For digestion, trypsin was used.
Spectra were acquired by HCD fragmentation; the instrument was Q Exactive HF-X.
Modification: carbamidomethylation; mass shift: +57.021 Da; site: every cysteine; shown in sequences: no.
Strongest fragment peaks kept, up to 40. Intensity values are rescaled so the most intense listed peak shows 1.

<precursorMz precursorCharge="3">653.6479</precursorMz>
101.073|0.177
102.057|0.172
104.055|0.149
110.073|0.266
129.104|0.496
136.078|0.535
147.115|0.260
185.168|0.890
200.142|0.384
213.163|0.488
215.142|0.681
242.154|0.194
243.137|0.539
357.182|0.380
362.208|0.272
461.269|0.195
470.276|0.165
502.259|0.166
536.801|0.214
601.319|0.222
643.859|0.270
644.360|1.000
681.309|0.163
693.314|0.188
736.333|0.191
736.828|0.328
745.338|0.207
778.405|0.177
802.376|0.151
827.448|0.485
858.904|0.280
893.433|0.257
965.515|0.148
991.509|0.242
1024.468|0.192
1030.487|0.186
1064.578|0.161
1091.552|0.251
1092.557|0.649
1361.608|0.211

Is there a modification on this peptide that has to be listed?
No, nothing to report.

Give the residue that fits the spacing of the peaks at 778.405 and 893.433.
That is a gap of 115.028, so it matches aspartate (D) (residue mass 115.027).

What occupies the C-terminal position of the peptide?
Lysine (K)

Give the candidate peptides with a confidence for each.
1. IENIQSSYMDSSEAEKK, probability 0.99

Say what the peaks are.
147.115 = y1 +K; 778.405 = y7; 893.433 = y8 +D; 1024.468 = y9 +M; 1361.608 = y12 +SSY; 681.309 = y12 2+; 745.338 = y13 2+ +Q; 858.904 = y15 2+ +NI; 243.137 = b2 +IE; 357.182 = b3 +N; 129.104 = y1-H2O; 736.333 = y13-H2O 2+; 736.828 = y13-NH3 2+; 215.142 = a2; 101.073 = imm. Q; 102.057 = imm. E; 104.055 = imm. M; 136.078 = imm. Y